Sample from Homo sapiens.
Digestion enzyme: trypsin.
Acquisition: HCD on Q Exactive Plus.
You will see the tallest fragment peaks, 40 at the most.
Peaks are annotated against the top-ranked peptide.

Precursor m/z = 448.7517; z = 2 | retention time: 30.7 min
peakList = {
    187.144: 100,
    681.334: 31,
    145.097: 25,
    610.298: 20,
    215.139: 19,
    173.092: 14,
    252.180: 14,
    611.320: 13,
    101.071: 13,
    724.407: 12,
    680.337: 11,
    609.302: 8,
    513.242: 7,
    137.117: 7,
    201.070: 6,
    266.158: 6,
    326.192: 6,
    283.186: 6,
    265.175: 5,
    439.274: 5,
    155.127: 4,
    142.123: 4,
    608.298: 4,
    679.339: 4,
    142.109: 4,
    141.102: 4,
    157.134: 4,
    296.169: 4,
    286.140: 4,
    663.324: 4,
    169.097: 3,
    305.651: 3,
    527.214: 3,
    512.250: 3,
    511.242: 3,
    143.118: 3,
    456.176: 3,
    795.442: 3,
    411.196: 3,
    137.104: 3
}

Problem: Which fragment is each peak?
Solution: {"155.127": "y1", "326.192": "y3", "439.274": "y4", "611.320": "y6", "724.407": "y7", "795.442": "y8", "173.092": "b2", "137.117": "y1-H2O", "145.097": "a2", "286.140": "int(LGD)"}

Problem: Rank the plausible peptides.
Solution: TALGDIGNK[+8.0142] - very high, 99%

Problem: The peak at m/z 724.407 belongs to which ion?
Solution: The ion at m/z 724.407 is y7, corresponding to the last 7 residues (LGDIGNK), charge 1+.